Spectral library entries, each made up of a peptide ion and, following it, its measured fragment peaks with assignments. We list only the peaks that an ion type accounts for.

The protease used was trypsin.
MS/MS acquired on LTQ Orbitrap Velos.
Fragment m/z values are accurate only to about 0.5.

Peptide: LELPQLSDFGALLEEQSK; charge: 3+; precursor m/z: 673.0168
243.15;13 b2+
356.20;14 b3+
362.33;8 y3+
423.89;11 y7++
491.30;42 y4+
492.27;8 y4+ 13C
581.45;10 b5+
586.52;28 b11++
602.30;9 y5-H2O+
620.34;100 y5+
621.31;30 y5+ 13C
643.02;67 b12++
662.55;16 y12++
694.44;29 b6+
695.47;13 b6+ 13C
699.60;37 b13++
715.39;7 y6-H2O+
733.41;82 y6+
734.41;32 y6+ 13C
781.57;10 b7+
831.63;25 y15++
846.48;20 y7+
888.24;15 y16++
896.47;9 b8+
936.11;19 b17++
1171.59;48 b11+
1172.64;24 b11+ 13C
1284.66;21 b12+
1285.78;13 b12+ 13C
Confidence: firm